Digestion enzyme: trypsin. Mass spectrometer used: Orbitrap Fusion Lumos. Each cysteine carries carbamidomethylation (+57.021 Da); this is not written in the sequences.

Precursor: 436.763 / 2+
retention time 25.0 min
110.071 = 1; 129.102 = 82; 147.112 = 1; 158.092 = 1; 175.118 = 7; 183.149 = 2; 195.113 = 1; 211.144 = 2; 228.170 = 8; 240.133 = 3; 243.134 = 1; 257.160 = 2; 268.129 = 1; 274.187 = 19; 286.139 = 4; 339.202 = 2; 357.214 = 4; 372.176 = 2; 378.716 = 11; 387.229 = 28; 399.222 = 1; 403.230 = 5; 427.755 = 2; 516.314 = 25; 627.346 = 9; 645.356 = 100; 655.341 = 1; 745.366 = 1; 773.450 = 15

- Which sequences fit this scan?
  1. VKELEVR, 99%

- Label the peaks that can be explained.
  y1 175.118
y2 274.187
y3 403.230
y4 516.314
y5 645.356
y6 773.450
y6++ 387.229
b2 228.170
b3 357.214
y1-NH3 158.092
y2-NH3 257.160
y5-H2O 627.346
y6-NH3++ 378.716
b2-NH3 211.144
b3-H2O 339.202
parent-H2O++ 427.755
int EL 243.134
int ELE 372.176